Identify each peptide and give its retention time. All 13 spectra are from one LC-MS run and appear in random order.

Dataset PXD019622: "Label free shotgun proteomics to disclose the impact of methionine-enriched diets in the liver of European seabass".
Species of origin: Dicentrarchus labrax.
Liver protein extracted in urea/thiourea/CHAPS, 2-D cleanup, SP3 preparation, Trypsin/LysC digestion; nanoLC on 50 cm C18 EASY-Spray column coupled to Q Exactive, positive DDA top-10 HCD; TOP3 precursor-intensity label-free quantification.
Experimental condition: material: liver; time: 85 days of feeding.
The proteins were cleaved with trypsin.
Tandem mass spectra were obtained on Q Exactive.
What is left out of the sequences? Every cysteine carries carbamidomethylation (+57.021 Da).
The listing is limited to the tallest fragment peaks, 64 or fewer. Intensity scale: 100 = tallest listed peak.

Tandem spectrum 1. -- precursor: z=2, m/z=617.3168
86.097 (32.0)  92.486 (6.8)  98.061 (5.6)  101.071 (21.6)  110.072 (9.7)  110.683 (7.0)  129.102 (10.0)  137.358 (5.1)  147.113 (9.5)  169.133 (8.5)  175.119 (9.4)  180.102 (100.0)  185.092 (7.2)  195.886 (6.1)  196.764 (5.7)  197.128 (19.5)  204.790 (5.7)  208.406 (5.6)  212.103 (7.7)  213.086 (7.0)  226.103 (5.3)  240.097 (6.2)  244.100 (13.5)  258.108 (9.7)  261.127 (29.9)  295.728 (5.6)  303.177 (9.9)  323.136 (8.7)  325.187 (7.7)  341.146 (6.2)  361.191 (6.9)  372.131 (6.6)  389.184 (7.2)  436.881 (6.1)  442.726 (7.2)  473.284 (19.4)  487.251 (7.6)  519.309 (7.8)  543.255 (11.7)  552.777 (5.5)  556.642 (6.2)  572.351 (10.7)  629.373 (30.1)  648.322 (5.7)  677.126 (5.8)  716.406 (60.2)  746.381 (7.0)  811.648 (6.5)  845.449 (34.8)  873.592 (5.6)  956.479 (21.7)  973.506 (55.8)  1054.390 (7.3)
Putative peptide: LM[+15.9949]QESGVAVQR (99%)
Peak assignments:
86.097,L/I immonium
101.071,Q immonium
175.119,y1
197.128,b2-64
240.097,internal-QE-18
258.108,internal-QE
261.127,b2
303.177,y2
325.187,b3-64
361.191,a3
389.184,b3
473.284,y4
487.251,y9(2+)
572.351,y5
629.373,y6
716.406,y7
845.449,y8
956.479,y9-17
973.506,y9
RT (min): 25.5

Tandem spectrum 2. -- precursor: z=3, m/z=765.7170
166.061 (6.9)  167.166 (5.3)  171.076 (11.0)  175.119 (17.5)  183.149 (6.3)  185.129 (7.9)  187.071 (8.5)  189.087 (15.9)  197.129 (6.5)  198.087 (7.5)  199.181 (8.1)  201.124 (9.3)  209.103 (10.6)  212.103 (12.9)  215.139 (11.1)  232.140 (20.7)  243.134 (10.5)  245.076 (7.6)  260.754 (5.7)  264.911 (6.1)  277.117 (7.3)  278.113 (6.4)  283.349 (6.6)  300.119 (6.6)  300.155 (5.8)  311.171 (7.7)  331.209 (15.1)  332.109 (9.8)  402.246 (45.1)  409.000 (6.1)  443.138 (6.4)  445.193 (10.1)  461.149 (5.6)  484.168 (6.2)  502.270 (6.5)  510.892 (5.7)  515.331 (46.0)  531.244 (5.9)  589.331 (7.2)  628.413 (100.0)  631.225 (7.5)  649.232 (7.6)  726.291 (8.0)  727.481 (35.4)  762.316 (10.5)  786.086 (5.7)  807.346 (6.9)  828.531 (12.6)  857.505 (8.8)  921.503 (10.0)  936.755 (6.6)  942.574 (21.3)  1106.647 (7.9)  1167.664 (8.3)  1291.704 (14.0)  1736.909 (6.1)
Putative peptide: STESDEIIEGEYNTVLIAVGR (99%)
Peak assignments:
171.076,b2-18
175.119,y1
185.129,internal-IA
187.071,internal-EG
189.087,b2
201.124,internal-TV
215.139,internal-EI-28
232.140,y2
243.134,internal-EI
245.076,internal-DE
278.113,internal-YN
300.119,b3-18
300.155,internal-IEG
331.209,y3
332.109,internal-ESD
402.246,y4
445.193,internal-SDEI
461.149,internal-ESDE
515.331,y5
628.413,y6
631.225,b6-18
649.232,b6
727.481,y7
762.316,b7
828.531,y8
942.574,y9
1291.704,y12
RT (min): 140.8

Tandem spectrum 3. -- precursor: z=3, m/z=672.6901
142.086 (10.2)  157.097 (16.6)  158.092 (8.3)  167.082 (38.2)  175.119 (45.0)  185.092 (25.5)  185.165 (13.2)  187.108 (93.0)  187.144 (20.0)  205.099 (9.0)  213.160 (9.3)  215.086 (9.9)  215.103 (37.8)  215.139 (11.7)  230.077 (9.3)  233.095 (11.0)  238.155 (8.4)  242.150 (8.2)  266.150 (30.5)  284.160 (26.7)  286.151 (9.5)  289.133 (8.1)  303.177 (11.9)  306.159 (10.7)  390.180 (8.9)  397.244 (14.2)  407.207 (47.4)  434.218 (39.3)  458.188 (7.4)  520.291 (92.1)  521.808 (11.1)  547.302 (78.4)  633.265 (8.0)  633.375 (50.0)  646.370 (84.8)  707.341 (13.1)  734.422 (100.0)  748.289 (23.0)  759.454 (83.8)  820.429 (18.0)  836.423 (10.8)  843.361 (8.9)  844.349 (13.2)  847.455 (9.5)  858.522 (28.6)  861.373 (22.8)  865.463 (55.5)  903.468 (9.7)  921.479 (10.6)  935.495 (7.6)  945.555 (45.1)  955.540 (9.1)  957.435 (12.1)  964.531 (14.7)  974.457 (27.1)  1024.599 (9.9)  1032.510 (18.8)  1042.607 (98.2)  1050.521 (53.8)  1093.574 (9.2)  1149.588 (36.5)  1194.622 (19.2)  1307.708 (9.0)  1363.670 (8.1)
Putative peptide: FGAQNDDLLPSVLVLMQR (99%)
Peak assignments:
158.092,y1-17
175.119,y1
205.099,b2
266.150,internal-PSV-18
284.160,internal-PSV
286.151,y2-17
303.177,y2
397.244,internal-LPSV
434.218,y3
458.188,internal-NDDL
521.808,y9(2+)
547.302,y4
633.265,b6
646.370,y5
748.289,b7
759.454,y6
843.361,b8-18
844.349,b8-17
858.522,y7
861.373,b8
945.555,y8
957.435,b9-17
974.457,b9
1024.599,y9-18
1042.607,y9
RT (min): 145.4

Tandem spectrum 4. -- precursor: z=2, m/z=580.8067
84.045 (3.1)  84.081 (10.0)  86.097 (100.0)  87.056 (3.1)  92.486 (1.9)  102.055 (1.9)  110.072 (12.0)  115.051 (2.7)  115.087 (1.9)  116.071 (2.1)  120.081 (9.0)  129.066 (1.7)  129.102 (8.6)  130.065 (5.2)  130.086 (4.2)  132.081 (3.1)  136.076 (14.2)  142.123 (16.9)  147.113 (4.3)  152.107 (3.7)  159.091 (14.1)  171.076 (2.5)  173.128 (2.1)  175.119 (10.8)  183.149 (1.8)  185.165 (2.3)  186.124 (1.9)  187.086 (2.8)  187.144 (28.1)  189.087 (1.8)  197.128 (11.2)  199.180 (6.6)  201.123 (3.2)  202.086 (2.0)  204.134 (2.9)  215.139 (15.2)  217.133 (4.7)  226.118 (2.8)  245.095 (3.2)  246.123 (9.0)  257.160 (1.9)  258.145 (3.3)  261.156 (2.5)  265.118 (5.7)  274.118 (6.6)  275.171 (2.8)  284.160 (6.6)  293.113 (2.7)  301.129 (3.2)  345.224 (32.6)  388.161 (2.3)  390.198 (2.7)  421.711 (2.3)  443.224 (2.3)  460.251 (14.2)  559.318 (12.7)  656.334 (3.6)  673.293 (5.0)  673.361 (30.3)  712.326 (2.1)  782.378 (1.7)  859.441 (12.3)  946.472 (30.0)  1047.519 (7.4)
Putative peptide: ITSWNVDGLR (99%)
Peak assignments:
86.097,L/I immonium
87.056,N immonium
159.091,W immonium
171.076,internal-TS-18
175.119,y1
187.144,a2
189.087,internal-TS
197.128,b2-18
215.139,b2
246.123,internal-SW-28
274.118,internal-SW
284.160,b3-18
301.129,internal-WN
345.224,y3
388.161,internal-SWN
421.711,y7-17(2+)
443.224,y4-17
460.251,y4
559.318,y5
656.334,y6-17
673.361,y6
859.441,y7
946.472,y8
1047.519,y9
RT (min): 75.9

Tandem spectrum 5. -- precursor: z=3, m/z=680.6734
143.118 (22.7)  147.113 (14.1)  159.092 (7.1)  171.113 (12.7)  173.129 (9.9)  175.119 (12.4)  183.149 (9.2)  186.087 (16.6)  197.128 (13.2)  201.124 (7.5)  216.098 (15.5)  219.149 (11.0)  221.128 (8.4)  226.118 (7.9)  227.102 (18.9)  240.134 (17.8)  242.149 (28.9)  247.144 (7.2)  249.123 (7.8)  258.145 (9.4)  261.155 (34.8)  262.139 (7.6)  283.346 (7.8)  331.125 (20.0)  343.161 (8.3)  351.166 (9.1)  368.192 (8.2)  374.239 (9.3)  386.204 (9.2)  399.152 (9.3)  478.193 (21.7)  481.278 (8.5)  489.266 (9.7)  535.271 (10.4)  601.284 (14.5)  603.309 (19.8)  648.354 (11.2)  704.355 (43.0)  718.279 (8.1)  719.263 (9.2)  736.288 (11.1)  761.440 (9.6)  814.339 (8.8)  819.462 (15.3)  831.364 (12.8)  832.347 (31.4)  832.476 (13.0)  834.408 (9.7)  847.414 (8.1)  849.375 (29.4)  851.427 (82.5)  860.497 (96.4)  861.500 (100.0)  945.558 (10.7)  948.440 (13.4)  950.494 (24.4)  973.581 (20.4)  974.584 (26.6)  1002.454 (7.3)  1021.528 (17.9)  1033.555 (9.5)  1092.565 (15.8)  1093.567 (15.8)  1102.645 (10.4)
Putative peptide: ANNTDYGLVAAVFTNDINK (99%)
Peak assignments:
147.113,y1
186.087,b2
242.149,internal-VAA
261.155,y2
331.125,internal-NTD
343.161,internal-NDI
374.239,y3
478.193,internal-FTND
489.266,y4
603.309,y5
704.355,y6
718.279,b7-18
719.263,b7-17
736.288,b7
831.364,b8-18
832.347,b8-17
849.375,b8
851.427,y7
948.440,b9
950.494,y8
1002.454,b10-17
1021.528,y9
1092.565,y10
1093.567,y10+i
Likely interfering peptide: GSLQLPLQFLSR/2 at m/z 679.89, with y1 175.119, b3 258.145, b4 386.204, y7 860.497, y8 973.581
RT (min): 129.3

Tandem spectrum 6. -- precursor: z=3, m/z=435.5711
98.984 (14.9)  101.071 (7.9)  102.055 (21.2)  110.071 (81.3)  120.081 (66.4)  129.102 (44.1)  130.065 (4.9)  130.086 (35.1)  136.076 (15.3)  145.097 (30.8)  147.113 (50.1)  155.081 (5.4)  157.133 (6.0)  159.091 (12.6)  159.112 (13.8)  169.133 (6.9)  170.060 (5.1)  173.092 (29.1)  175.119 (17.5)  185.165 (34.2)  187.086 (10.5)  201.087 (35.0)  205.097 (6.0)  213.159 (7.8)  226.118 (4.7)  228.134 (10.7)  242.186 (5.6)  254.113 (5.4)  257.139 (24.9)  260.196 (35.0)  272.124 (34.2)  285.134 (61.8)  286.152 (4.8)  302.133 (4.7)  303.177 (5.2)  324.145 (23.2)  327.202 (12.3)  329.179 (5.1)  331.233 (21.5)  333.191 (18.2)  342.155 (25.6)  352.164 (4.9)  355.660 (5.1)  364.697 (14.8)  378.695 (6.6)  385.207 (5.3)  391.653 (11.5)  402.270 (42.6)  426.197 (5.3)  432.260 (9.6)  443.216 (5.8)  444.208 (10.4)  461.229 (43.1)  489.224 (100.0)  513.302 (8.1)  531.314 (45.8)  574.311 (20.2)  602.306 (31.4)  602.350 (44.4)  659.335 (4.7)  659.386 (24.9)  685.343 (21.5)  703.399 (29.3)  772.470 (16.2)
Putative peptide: HFGFLTAEAALK (99%)
Peak assignments:
102.055,E immonium
110.071,H immonium
120.081,F immonium
129.102,y1-18
130.086,y1-17
145.097,internal-TA-28
147.113,y1
155.081,internal-TA-18
173.092,internal-TA
201.087,internal-AE
205.097,internal-FG
242.186,y2-18
254.113,internal-AEA-18
257.139,a2
260.196,y2
272.124,internal-AEA
285.134,b2
302.133,internal-TAE
324.145,b3-18
331.233,y3
342.155,b3
352.164,internal-FGF
378.695,b7-18(2+)
385.207,internal-EAAL
402.270,y4
443.216,b8-18(2+)
461.229,a4
489.224,b4
513.302,y5-18
531.314,y5
574.311,a5
602.306,b5
602.350,y6
685.343,b6-18
703.399,y7
Likely interfering peptide: VLNIVWK/2 at m/z 436.27, with b2 213.159, b3 327.202, y2 333.191, y3 432.260, y5 659.386, y6 772.470
RT (min): 80.9

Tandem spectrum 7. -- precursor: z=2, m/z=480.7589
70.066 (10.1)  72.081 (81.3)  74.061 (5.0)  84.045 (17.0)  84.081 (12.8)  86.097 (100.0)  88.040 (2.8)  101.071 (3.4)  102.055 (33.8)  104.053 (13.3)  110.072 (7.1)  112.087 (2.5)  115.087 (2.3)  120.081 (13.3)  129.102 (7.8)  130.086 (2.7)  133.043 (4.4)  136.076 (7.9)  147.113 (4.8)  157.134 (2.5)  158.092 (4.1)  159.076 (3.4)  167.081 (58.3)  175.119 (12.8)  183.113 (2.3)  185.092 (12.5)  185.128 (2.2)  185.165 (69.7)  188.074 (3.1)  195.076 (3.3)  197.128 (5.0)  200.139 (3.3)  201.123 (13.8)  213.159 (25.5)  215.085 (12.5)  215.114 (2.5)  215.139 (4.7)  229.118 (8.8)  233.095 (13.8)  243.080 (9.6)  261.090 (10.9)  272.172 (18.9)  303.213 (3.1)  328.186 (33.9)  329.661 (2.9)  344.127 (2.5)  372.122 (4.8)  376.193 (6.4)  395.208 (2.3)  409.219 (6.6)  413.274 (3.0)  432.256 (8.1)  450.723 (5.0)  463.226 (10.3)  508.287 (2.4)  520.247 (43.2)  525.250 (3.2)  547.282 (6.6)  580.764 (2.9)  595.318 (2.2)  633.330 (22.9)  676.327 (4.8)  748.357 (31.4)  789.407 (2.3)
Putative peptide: VLDLGSGSGR (99%)
Peak assignments:
72.081,V immonium
86.097,L/I immonium
88.040,D immonium
112.087,R-17 immonium
158.092,y1-17
175.119,y1
185.165,a2
201.123,internal-LD-28
213.159,b2
215.114,y2-17
229.118,internal-LD
328.186,b3
376.193,y4
463.226,y5
520.247,y6
633.330,y7
748.357,y8
Likely interfering peptide: EMEMELEDERK/3 at m/z 480.21, with y1 147.113, b2 261.090, y2 303.213, y3 432.256, y4 547.282, y5 676.327, y6 789.407
RT (min): 38.0

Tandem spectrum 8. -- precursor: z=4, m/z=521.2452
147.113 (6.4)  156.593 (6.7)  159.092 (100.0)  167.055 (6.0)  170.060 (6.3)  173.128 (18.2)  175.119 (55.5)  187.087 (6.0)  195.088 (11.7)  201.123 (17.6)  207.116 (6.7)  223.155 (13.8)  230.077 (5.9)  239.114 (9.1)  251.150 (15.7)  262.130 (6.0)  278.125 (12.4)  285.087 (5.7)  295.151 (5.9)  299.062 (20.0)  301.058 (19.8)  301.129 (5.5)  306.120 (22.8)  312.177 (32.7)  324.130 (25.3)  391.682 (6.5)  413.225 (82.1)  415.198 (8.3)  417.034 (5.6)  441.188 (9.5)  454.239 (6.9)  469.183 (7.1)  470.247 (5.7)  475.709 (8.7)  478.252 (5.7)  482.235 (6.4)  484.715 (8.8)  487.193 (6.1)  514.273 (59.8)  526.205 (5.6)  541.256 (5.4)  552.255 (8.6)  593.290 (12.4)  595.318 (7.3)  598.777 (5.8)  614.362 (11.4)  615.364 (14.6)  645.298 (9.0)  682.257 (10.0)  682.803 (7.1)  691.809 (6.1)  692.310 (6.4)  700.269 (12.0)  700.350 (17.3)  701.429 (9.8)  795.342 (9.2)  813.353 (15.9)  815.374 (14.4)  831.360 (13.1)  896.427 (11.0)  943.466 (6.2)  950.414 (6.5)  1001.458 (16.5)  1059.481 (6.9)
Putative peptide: EGHYGSSLHIWDWTTHR (99%)
Peak assignments:
156.593,y2(2+)
159.092,W immonium
173.128,internal-SL-28
175.119,y1
195.088,internal-GH
201.123,internal-SL
207.116,y3(2+)
223.155,internal-LH-28
239.114,internal-TH
251.150,internal-LH
295.151,y2-17
301.129,internal-HY
306.120,b3-18
312.177,y2
324.130,b3
413.225,y3
415.198,internal-IWD
469.183,b4-18
475.709,b9-18(2+)
484.715,b9(2+)
487.193,b4
514.273,y4
526.205,b5-18
541.256,b10(2+)
552.255,internal-HIWD
682.803,b12-18(2+)
691.809,b12(2+)
692.310,b12(2+)+i
700.269,b7-18
700.350,y5
813.353,b8-18
815.374,y6
831.360,b8
950.414,b9-18
1001.458,y7
RT (min): 75.3

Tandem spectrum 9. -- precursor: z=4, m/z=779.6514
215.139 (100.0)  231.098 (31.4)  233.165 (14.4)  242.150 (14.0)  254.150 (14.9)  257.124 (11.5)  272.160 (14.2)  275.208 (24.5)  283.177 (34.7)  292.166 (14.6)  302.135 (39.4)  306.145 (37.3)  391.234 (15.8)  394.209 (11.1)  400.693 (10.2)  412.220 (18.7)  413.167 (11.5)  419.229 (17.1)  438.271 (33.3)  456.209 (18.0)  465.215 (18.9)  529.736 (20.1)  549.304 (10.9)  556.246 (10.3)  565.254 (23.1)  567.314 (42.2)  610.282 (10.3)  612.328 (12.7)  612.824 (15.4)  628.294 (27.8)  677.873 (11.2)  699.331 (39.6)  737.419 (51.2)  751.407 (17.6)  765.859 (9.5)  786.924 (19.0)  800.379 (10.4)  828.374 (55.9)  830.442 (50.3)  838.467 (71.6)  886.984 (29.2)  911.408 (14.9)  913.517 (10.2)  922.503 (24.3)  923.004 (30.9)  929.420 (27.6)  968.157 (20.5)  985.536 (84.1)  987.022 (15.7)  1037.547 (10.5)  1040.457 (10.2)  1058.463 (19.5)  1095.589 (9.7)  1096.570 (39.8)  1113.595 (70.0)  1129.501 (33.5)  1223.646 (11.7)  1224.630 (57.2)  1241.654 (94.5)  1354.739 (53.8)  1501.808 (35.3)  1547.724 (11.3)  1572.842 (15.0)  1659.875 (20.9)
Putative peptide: LTPGKESEAETEALSAFIQQFTGIEYKK (99%)
Peak assignments:
215.139,b2
231.098,internal-ET
242.150,internal-IQ
254.150,internal-ALS-18
257.124,internal-QQ
272.160,internal-ALS
275.208,y2
283.177,internal-PGK
292.166,internal-YK
302.135,internal-AET
306.145,internal-SAF
412.220,internal-PGKE
419.229,internal-LSAF
438.271,y3
549.304,y4-18
567.314,y4
612.328,y10-18(2+)
628.294,b12-17(2+)
677.873,y11(2+)
737.419,y6
751.407,y12(2+)
786.924,y13(2+)
830.442,y14(2+)
838.467,y7
886.984,y15(2+)
922.503,y16(2+)
923.004,y16(2+)+i
985.536,y8
987.022,y17(2+)
1037.547,y18(2+)
1095.589,y9-18
1096.570,y9-17
1113.595,y9
1223.646,y10-18
1224.630,y10-17
1241.654,y10
1354.739,y11
1501.808,y12
1572.842,y13
1659.875,y14
RT (min): 143.0

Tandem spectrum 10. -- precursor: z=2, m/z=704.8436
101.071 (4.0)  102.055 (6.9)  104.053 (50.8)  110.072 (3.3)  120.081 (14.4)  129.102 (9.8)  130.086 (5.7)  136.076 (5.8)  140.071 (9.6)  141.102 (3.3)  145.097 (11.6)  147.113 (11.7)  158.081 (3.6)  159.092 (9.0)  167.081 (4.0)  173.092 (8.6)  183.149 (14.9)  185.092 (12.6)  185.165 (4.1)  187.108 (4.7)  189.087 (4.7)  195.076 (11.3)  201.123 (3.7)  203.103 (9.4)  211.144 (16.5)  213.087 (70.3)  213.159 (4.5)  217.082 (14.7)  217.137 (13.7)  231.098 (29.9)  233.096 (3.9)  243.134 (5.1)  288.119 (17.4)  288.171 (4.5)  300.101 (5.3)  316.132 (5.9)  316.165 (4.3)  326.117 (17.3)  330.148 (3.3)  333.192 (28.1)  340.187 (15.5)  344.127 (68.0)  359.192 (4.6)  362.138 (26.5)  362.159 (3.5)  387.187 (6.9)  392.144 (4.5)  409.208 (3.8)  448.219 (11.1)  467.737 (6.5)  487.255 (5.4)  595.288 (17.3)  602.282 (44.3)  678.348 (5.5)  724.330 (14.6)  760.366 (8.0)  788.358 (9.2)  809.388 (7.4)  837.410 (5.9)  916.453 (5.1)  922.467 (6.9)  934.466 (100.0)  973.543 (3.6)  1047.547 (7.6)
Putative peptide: ETMIPLEFDWK (99%)
Peak assignments:
102.055,a1
104.053,M immonium
120.081,F immonium
129.102,y1-18
130.086,y1-17
147.113,y1
159.092,W immonium
183.149,internal-IP-28
203.103,a2
211.144,internal-IP
213.087,b2-18
231.098,b2
233.096,internal-TM
243.134,internal-LE
316.165,y2-17
333.192,y2
340.187,internal-PLE
344.127,b3-18
362.138,b3
392.144,internal-EFD
448.219,y3
467.737,y7(2+)
487.255,internal-PLEF
595.288,y4
602.282,internal-PLEFD
724.330,y5
788.358,internal-PLEFDW
837.410,y6
916.453,y7-18
934.466,y7
1047.547,y8
RT (min): 132.8

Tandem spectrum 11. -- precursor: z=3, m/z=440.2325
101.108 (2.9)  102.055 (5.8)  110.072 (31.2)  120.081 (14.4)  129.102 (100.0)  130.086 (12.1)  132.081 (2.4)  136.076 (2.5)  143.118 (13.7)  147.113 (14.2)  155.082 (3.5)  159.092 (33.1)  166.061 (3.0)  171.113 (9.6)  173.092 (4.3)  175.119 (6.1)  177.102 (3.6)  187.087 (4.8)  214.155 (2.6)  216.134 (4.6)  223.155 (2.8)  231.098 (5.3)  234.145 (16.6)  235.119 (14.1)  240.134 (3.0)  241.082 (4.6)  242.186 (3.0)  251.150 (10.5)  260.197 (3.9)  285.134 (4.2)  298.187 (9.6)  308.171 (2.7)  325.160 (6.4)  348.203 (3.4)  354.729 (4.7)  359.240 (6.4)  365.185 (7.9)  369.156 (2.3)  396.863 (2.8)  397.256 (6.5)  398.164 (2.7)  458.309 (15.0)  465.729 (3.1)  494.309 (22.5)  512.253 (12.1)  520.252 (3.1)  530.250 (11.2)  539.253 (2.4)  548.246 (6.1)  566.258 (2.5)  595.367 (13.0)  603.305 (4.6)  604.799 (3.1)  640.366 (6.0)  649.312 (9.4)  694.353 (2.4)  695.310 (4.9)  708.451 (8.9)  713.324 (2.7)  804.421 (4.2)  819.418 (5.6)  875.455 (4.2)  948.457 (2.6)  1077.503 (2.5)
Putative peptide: LKEEGLHFMSK (99%)
Peak assignments:
101.108,K immonium
102.055,E immonium
110.072,H immonium
120.081,F immonium
129.102,y1-18
130.086,y1-17
147.113,y1
216.134,y2-18
234.145,y2
242.186,b2
308.171,internal-GLH
325.160,y5(2+)
365.185,y3
465.729,y8-18(2+)
512.253,y4
530.250,y9-18(2+)
539.253,y9(2+)
603.305,y10(2+)
649.312,y5
819.418,y7
948.457,y8
1077.503,y9
Likely interfering peptide: AVLHVALR/2 at m/z 439.78, with b2 171.113, y1 175.119, y3 359.240, y4 458.309, y5 595.367, y6 708.451
RT (min): 34.2

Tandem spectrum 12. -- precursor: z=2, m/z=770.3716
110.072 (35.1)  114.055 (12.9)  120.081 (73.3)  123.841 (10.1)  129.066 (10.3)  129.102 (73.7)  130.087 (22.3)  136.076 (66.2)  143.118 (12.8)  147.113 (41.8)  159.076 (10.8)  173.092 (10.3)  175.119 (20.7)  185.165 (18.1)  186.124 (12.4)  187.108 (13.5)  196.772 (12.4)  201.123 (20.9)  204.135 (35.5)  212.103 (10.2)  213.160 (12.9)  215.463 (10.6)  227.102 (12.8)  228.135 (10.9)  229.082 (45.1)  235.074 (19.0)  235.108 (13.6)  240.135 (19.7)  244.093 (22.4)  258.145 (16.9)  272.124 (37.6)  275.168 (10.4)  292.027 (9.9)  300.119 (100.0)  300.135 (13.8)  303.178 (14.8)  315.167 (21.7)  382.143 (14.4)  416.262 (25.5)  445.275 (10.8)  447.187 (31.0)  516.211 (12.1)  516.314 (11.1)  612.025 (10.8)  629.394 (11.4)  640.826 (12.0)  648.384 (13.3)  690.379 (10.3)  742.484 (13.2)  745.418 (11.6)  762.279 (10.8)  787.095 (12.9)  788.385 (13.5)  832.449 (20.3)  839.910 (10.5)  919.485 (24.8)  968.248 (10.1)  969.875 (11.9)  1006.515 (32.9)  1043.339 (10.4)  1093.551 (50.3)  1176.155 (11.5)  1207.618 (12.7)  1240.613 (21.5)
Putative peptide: [+42.0106]-ADAFSSSSETVIQR (99%)
Peak assignments:
114.055,b1
120.081,F immonium
175.119,y1
229.082,b2
272.124,a3
300.119,b3
303.178,y2
416.262,y3
447.187,b4
516.211,b5-18
745.418,y6
832.449,y7
919.485,y8
1006.515,y9
1093.551,y10
1240.613,y11
RT (min): 92.6

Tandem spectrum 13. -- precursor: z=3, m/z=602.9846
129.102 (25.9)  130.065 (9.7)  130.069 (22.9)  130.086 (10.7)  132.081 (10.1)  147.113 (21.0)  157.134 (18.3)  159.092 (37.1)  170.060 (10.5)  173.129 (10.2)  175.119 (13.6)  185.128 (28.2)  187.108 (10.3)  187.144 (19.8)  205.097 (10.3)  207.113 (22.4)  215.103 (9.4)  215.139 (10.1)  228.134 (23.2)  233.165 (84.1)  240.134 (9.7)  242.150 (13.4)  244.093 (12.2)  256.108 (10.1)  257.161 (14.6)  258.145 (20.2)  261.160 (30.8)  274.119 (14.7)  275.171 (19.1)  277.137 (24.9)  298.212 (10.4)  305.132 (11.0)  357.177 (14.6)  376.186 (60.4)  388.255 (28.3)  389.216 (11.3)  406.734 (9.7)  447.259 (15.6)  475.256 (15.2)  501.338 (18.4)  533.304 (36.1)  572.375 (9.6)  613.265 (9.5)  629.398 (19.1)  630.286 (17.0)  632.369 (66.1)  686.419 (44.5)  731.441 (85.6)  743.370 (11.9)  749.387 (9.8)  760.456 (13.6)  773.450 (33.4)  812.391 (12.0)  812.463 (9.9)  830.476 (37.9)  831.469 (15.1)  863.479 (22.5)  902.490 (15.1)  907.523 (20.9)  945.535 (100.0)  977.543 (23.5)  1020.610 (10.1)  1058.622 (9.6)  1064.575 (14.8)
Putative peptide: WSIENISFGSGGALLQK (99%)
Peak assignments:
129.102,y1-18
130.086,y1-17
147.113,y1
159.092,W immonium
242.150,internal-GAL
256.108,b2-18
257.161,y2-18
258.145,y2-17
274.119,b2
275.171,y2
298.212,internal-ALL
357.177,internal-IEN
388.255,y3
406.734,y9-18(2+)
501.338,y4
572.375,y5
613.265,b5-17
629.398,y6
630.286,b5
686.419,y7
743.370,b6
773.450,y8
812.391,b7-18
812.463,y9-18
830.476,y9
977.543,y10
1064.575,y11
Likely interfering peptide: FLDVVVSALSR/2 at m/z 603.35, with y1 175.119, b2 261.160, b3 376.186, b4 475.256, y5 533.304, y6 632.369, y7 731.441, y9 945.535, y10 1058.622
RT (min): 130.7